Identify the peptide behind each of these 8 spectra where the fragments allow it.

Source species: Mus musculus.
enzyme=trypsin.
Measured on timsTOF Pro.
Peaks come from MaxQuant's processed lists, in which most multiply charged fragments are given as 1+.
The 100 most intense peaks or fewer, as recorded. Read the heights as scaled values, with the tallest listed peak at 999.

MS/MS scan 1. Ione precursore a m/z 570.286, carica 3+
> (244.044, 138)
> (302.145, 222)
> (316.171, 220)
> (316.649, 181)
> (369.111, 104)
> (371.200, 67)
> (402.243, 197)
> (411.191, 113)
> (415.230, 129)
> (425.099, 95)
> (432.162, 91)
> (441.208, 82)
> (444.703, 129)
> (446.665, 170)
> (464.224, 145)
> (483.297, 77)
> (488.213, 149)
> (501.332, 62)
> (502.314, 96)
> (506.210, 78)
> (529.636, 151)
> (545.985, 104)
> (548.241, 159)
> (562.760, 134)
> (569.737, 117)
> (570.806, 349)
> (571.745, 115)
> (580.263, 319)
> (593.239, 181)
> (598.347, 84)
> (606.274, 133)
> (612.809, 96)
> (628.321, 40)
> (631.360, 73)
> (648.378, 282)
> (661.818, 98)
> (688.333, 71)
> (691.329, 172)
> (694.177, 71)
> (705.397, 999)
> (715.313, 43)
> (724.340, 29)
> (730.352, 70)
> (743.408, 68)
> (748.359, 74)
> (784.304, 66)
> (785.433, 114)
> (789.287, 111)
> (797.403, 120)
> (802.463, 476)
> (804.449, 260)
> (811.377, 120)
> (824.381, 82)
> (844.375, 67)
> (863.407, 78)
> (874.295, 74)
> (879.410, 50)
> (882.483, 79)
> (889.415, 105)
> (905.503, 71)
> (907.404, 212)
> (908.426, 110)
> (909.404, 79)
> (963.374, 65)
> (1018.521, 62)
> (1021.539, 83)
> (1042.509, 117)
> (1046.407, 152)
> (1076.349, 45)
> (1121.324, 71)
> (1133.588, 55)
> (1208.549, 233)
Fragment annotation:
648.38: y5
705.40: y6
802.46: y7
1018.52: y9
688.33: y12²⁺
691.33: b6
907.40: b8
1208.55: b11
371.20: y3-NH3
483.30: y4-H2O
631.36: y5-NH3
785.43: y7-NH3
316.17: b3-H2O
879.41: a8
302.15: int(PGF)
415.23: int(PGFI)
Leading candidate: HPVS(-18.01)C(+57.02)KDTPGFIVNR - 30%
Neutral mass: 1707.836 Da

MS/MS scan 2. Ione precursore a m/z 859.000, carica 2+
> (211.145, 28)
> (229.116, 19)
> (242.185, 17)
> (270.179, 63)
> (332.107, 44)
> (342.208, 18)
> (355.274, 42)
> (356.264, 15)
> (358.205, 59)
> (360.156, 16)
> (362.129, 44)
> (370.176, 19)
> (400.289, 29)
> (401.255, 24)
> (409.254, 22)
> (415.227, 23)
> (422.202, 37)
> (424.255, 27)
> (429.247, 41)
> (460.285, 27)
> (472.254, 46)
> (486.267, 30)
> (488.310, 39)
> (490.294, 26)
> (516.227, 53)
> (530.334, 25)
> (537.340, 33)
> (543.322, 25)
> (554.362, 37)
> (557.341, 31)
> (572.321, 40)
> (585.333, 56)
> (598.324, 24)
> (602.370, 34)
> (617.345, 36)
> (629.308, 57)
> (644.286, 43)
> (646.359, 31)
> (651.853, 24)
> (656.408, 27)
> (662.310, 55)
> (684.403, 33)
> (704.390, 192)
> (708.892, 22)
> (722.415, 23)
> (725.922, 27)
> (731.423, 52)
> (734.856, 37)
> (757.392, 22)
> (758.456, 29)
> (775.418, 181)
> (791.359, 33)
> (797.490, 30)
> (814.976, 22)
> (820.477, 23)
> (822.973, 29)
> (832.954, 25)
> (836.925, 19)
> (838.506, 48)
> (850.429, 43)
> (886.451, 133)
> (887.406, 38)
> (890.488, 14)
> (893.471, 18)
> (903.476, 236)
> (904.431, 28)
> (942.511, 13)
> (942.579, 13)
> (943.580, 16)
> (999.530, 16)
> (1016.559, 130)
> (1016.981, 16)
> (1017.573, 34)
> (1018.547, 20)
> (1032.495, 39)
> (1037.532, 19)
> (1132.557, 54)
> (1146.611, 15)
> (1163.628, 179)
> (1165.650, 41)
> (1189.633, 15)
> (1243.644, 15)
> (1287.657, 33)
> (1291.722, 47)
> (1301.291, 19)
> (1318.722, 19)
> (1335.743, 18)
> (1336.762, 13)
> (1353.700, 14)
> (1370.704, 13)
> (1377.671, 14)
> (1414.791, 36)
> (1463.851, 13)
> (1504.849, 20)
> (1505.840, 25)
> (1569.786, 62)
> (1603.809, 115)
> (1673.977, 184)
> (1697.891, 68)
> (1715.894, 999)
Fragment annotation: nothing assigned
Leading candidate: no reliable match
Neutral mass: 1715.985 Da

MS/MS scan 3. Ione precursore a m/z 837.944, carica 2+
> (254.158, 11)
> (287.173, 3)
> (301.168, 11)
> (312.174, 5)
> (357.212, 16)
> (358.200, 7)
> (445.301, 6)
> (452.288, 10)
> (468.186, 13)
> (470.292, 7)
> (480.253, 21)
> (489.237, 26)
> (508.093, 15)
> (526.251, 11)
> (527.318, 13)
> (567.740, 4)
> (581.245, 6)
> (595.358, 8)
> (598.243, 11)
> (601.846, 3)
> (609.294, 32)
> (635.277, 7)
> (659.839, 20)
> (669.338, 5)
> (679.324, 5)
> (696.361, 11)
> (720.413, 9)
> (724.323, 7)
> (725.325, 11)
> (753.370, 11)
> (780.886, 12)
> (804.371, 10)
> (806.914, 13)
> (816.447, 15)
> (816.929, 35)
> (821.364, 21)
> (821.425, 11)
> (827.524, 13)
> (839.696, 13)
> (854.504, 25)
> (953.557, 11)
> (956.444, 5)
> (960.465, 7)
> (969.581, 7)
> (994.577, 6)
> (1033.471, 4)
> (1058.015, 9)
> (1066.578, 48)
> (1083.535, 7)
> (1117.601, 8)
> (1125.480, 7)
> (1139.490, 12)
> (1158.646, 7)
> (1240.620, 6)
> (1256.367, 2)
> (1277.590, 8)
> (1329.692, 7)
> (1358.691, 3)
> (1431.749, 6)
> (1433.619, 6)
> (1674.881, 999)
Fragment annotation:
480.25: y4
609.29: y5
724.32: y6
821.36: y7
489.24: y8²⁺
659.84: y11²⁺
357.21: b4
470.29: b5
854.50: b8
1066.58: b10
1358.69: b12
452.29: b5-H2O
Leading candidate: TALALLDRPN(+0.98)EYAAR - 90%
Formula: C73H119N21O24 | Monoisotopic mass: 1673.8737 Da | Protein's organism: Mus musculus | Neutral mass: 1673.873 Da | Residues whose order the peaks leave open: T1-A4, L6-D7, A13-R15

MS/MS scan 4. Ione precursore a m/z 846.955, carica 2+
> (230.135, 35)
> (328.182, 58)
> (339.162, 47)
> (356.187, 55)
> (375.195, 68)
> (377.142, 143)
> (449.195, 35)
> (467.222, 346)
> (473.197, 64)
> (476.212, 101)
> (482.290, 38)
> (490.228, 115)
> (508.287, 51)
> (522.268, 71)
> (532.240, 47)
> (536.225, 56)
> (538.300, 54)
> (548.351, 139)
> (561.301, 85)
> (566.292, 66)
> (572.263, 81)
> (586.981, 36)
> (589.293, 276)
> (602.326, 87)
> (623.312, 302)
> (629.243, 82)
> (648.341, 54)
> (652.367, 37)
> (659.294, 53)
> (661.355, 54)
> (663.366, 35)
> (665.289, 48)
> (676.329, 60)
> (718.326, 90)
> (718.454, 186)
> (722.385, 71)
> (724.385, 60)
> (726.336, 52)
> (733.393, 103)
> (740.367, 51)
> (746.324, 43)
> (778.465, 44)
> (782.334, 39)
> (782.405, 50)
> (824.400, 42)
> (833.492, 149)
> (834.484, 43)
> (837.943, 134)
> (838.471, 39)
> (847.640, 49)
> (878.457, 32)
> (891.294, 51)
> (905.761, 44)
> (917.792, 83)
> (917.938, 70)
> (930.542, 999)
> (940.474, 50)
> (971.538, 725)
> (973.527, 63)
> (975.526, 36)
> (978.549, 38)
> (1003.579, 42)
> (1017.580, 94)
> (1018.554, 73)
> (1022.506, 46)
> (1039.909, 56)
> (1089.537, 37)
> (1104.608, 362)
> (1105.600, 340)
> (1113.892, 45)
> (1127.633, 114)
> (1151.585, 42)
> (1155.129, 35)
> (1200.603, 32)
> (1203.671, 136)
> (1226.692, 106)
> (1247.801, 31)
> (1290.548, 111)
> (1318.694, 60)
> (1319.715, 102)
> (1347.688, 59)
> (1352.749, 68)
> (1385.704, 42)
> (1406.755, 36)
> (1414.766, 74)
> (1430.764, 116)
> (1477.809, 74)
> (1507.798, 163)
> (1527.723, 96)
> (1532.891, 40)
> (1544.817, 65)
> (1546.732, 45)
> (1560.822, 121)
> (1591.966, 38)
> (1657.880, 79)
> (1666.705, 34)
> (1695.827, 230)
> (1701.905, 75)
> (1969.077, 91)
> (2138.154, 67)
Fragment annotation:
971.54: y8
1127.63: y10
1226.69: y11
339.16: b4
467.22: b5
566.29: b6
623.31: b7
722.39: b8
733.39: y14-NH3²⁺
538.30: a6
837.94: precursor-H2O²⁺
Leading candidate: (-18.01)-EVAGQVGVPLQDLMVR - 30%
Neutral mass: 1691.895 Da

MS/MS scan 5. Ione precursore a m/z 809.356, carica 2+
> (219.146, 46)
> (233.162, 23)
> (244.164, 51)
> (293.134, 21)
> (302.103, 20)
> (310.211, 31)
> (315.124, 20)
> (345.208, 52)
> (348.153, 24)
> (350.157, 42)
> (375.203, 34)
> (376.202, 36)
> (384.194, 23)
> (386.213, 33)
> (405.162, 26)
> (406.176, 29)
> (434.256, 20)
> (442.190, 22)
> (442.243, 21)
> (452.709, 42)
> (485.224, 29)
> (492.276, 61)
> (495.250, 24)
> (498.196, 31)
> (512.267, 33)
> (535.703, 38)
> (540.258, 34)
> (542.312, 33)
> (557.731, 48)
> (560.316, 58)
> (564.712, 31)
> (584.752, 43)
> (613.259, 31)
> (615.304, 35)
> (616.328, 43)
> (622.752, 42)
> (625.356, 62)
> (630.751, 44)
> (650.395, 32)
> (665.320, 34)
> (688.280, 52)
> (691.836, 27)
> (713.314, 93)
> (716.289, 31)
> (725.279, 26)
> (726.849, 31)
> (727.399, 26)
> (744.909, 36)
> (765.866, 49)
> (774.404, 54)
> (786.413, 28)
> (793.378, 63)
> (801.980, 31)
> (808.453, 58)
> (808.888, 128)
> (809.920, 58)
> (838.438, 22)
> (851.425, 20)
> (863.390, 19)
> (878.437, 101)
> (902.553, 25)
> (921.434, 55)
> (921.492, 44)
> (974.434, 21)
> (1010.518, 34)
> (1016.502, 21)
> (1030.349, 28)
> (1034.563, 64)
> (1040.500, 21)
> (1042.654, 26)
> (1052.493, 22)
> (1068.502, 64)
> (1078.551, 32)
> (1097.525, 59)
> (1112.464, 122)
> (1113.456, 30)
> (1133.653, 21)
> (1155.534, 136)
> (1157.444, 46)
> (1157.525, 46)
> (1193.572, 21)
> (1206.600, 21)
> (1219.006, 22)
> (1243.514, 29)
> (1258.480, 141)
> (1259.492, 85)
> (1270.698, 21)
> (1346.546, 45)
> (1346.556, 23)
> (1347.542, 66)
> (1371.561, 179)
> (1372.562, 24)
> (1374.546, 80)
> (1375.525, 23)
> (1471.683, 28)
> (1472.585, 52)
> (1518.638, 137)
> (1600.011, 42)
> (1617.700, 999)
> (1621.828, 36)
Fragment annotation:
244.16: y2
375.20: y3
1157.44: y9
1258.48: y10
1371.56: y11
1518.64: y12
713.31: b6
1112.46: b9
1243.51: b10
1374.55: b11
613.26: b10-H2O²⁺
219.15: a2
1346.55: a11
1617.70: precursor
1259.49: y10 iso1
1347.54: a11 iso1
1372.56: y11 iso1
Leading candidate: VFITDDFHDMMPK with a sodium ion in place of a proton (+21.982 Da); the site is not settled - 90%
Protein's organism: Mus musculus | Neutral mass: 1616.697 Da

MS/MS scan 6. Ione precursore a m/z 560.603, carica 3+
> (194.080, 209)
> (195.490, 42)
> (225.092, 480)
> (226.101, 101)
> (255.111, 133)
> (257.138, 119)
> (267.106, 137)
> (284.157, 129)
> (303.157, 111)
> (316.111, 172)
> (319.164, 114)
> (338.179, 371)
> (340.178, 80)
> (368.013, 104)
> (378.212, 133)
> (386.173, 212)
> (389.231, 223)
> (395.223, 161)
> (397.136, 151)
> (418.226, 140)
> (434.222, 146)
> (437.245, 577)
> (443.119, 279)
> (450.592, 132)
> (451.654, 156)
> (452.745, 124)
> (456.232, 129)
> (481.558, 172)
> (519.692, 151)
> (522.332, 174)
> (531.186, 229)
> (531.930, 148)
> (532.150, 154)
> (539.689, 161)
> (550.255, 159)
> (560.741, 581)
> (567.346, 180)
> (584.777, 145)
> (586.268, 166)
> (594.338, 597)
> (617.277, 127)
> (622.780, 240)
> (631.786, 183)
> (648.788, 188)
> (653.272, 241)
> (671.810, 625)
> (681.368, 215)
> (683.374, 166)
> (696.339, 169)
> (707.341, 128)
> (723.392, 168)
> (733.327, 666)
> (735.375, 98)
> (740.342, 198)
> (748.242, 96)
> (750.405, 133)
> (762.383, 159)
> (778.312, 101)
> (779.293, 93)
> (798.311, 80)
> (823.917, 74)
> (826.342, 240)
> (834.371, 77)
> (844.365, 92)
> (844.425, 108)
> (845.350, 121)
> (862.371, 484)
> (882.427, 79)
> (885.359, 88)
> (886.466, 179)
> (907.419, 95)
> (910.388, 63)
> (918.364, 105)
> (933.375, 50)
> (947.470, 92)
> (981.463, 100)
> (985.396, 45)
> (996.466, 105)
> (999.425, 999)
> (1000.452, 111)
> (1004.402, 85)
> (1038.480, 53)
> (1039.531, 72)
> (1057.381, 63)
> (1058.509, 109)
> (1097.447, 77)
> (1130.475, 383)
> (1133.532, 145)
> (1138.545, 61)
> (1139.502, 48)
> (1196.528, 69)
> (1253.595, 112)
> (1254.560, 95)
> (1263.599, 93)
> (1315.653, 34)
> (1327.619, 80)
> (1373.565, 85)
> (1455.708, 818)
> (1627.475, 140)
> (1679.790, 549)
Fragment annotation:
319.16: y3
418.23: y4
733.33: y7
862.37: y8
999.43: y9
1130.48: y10
671.81: y12²⁺
1455.71: y13
225.09: b2
338.18: b3
437.25: b4
681.37: b6
947.47: b8
1133.53: b10
631.79: b11²⁺
586.27: y6-H2O
844.37: y8-H2O
845.35: y8-NH3
1058.51: b9-H2O
622.78: b11-H2O²⁺
1679.79: precursor
316.11: int(EEG)
Leading candidate: SHLVIMHEEGEVDGK - 99%
Formula: C71H114N20O25S | Monoisotopic mass: 1678.7985 Da | Neutral mass: 1678.787 Da | Residues whose order the peaks leave open: S1-H2, E9-G10, D13-K15

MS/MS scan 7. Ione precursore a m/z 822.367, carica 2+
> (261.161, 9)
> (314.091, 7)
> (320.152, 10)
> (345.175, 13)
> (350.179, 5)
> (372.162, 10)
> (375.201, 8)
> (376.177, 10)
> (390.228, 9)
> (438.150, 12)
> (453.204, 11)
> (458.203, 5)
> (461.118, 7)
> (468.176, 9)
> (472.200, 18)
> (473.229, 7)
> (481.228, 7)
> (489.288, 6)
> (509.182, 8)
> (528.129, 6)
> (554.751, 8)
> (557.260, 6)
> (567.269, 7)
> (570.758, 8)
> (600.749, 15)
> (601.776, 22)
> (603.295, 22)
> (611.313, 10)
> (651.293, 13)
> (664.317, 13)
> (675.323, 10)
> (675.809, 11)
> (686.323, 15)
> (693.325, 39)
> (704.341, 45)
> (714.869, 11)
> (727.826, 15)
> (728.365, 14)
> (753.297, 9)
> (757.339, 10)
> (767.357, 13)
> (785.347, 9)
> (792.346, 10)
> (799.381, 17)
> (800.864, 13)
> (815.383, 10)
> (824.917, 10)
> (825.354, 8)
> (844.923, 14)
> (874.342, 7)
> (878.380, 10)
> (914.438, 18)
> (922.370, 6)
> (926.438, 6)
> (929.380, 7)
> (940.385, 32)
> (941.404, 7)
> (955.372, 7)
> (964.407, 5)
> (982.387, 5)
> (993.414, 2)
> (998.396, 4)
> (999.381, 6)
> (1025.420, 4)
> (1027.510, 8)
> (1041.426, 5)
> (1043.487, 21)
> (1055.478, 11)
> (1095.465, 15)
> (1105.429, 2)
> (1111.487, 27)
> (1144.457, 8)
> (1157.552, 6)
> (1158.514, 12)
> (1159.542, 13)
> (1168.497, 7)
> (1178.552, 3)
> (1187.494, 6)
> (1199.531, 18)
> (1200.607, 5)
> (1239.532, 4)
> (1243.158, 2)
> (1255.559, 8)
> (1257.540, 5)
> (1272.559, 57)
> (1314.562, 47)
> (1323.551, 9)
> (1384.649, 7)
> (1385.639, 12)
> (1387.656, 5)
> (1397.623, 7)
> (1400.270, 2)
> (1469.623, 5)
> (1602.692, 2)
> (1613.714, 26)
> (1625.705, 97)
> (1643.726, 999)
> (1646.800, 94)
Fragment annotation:
603.30: y5
704.34: y6
1314.56: y12
651.29: b6
825.35: b8
940.39: b9
1041.43: b10
1469.62: b14
686.32: y6-H2O
1159.54: y11-H2O
922.37: b9-H2O
1643.73: precursor
Leading candidate: SLEDALSSDTSGHFR plus a sodium ion in place of a proton (+21.982 Da), site not determined - 40%
Neutral mass: 1642.719 Da

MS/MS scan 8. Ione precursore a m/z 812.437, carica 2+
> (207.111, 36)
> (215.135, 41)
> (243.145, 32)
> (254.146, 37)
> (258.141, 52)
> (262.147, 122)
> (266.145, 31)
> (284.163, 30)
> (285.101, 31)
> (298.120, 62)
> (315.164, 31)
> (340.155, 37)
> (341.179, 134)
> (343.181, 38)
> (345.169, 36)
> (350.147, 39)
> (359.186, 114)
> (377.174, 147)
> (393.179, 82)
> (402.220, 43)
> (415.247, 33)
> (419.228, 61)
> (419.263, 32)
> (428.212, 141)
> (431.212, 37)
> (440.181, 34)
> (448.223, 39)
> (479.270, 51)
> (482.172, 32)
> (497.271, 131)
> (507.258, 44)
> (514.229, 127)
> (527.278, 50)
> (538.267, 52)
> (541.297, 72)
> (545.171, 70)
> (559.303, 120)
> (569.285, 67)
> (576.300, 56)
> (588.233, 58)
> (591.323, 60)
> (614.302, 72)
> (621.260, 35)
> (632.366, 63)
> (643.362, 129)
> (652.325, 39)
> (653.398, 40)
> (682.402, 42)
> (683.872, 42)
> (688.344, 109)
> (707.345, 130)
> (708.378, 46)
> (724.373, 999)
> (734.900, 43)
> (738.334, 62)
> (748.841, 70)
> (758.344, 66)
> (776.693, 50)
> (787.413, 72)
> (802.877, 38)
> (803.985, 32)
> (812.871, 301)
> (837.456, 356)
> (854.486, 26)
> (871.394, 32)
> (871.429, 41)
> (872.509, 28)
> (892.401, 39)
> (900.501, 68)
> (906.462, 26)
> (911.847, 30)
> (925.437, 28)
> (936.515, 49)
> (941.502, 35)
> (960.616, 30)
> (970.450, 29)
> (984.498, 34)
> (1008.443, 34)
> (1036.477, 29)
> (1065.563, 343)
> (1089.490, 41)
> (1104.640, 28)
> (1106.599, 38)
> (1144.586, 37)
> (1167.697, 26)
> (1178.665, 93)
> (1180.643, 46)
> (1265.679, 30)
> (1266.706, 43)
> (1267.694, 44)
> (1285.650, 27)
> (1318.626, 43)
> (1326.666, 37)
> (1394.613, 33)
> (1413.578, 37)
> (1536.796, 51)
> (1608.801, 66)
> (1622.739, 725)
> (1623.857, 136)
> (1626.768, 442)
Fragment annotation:
262.15: y2
377.17: y3
514.23: y4
724.37: y6
837.46: y7
419.23: y7²⁺
936.52: y8
1065.56: y9
1178.67: y10
1265.68: y11
683.87: y12²⁺
1536.80: y14
258.14: b3
359.19: b4
559.30: b6
688.34: b7
787.41: b8
900.50: b9
707.35: y6-NH3
341.18: b4-H2O
428.21: b5-H2O
541.30: b6-H2O
1623.86: precursor
215.14: int(IT)
431.21: int(TSLE)
Leading candidate: SGITSLEVLPLHN(+0.98)SR - 99%
Formula: C70H118N20O24 | Monoisotopic mass: 1622.8628 Da | Neutral mass: 1622.859 Da | Residues whose order the peaks leave open: G2-I3, P10-L11, S14-R15